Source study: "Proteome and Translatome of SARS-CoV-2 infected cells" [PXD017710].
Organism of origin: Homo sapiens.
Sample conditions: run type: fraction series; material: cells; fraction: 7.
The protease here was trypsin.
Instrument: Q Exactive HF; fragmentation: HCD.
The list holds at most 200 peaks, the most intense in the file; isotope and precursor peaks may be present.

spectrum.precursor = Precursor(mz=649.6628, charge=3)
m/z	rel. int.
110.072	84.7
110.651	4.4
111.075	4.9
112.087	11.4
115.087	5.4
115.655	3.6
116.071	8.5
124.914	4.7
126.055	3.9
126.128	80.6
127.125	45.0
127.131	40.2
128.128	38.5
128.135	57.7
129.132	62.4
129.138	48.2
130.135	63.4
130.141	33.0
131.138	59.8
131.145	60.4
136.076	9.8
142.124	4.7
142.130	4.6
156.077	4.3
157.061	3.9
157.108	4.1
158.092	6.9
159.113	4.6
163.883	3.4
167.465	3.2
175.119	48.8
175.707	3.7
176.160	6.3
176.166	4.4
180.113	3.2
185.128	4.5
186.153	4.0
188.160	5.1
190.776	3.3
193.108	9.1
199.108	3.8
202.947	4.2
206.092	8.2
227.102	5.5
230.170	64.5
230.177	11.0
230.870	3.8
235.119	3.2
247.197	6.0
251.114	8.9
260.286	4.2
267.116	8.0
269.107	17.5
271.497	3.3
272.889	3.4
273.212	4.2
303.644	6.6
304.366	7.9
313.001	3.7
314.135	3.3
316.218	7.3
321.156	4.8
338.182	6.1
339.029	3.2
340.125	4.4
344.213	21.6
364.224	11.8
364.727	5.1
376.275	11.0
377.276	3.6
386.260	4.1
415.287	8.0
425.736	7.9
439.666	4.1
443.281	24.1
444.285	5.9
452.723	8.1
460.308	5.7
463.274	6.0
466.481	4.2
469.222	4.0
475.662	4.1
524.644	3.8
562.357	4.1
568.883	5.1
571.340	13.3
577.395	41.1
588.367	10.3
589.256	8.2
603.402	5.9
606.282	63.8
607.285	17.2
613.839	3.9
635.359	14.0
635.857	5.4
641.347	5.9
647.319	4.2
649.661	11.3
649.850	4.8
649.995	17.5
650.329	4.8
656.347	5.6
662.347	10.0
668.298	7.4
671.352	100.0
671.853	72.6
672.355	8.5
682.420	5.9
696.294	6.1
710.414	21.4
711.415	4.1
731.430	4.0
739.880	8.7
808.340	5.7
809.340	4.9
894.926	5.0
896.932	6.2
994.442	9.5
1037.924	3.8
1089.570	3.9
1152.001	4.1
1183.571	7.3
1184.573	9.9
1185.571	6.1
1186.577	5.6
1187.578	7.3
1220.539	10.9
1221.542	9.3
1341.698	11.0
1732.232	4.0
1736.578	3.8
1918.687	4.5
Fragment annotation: y1 +R = 175.119, y2 +Y = 338.182, y3 +M = 469.222, y4 +H = 606.282, y4 2+ = 303.644, y6 +SD = 808.340, y8 +SV = 994.442, y10 +PE = 1220.539, b1 +[TMT6plex]-N = 344.213, b2 +V = 443.281, b3 +Q = 571.340, b4 2+ +R = 364.224, b9 2+ = 613.839, b10 +D = 1341.698, b10 2+ = 671.352, b11 2+ +H = 739.880, y1-H2O = 157.108, y1-NH3 = 158.092, y2-NH3 = 321.156, y4-NH3 = 589.256, b4-NH3 = 710.414, b10-H2O 2+ = 662.347, a1 = 316.218, a2 = 415.287, precursor 3+ = 649.661, int PE-CO = 199.108, int PE = 227.102, int HM = 269.107, int PES = 314.135, int SDH = 340.125, immonium H = 110.072, immonium R-NH3 = 112.087, immonium Y = 136.076, whole tag = 230.170, reporter = 126.128, reporter = 127.125, reporter = 127.131, reporter = 128.128, reporter = 128.135, reporter = 129.132, reporter = 129.138, reporter = 130.135, reporter = 130.141, reporter = 131.138, reporter = 131.145, immonium H isotope = 111.075, b4 2+ isotope = 364.727, b2 isotope = 444.285, y4 isotope = 607.285, precursor 3+ isotope = 649.995, precursor 3+ 2nd isotope = 650.329, b10 2+ isotope = 671.853, b10 2+ 2nd isotope = 672.355, b4-NH3 isotope = 711.415, y6 isotope = 809.340, y10 isotope = 1221.542
Interpretation: [TMT6plex]-NVQRPESVSDHMYR (secure)
Modified residues: a TMT 6/10/11-plex tag on the N-terminus; Elemental formula: C79[13C]4H132N25[15N]O26S; Calculated mass: 1945.9631 Da; Mass error: +1.8 ppm; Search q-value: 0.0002; From protein: 5'-deoxynucleotidase HDDC2 (HDDC2, Q7Z4H3); Position in protein: 39-52; Protein's organism: Homo sapiens